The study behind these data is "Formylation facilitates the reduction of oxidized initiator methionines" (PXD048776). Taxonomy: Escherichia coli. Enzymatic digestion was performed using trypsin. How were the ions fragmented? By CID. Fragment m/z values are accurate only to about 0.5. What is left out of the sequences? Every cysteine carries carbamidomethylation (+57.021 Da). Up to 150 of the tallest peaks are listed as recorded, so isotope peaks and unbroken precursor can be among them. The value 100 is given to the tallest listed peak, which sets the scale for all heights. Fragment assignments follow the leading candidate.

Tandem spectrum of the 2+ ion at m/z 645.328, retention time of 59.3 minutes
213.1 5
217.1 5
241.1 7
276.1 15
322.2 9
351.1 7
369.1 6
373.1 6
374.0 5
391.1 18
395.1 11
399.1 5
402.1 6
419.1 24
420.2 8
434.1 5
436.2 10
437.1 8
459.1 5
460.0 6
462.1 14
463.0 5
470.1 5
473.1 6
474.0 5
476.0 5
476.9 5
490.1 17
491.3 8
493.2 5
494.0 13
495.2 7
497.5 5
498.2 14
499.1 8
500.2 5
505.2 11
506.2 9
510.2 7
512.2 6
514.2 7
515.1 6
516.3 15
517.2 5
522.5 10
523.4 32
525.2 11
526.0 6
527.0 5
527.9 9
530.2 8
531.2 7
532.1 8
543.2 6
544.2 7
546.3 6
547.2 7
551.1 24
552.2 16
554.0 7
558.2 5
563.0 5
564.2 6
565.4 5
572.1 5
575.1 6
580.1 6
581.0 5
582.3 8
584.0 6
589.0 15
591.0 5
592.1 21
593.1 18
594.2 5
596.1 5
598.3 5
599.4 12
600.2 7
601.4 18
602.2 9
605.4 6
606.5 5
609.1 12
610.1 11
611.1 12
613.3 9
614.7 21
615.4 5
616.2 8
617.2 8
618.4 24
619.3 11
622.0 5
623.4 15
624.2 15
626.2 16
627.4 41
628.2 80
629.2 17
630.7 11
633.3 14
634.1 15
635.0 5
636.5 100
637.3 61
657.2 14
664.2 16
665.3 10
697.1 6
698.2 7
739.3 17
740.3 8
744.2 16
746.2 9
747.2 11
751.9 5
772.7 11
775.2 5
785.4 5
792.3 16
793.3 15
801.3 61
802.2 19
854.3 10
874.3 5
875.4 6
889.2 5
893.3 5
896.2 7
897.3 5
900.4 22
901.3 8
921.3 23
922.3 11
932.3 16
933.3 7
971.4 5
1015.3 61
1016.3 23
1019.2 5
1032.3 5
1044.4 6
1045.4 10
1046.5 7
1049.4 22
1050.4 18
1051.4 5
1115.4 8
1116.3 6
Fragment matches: 213.1: a2, 241.1: b2, 322.2: y2, 351.1: b3-H2O, 369.1: b3, 419.1: y3-NH3, 420.2: y3-NH3 isotope, 436.2: y3, 498.2: b4, 525.2: y8²⁺, 551.1: y4, 609.1: b5-NH3, 626.2: b5, 636.5: prec-H2O²⁺, 637.3: prec-NH3²⁺, 664.2: y5, 739.3: b6, 740.3: b6 isotope, 792.3: y6, 854.3: b7, 921.3: y7, 922.3: y7 isotope, 1049.4: y8, 1050.4: y8 isotope, 1115.4: b9, 1116.3: b9 isotope
Shortlist:
1. (+26.02)-LTQEQLDNFR | 0.80
Measured neutral mass: 1288.641 Da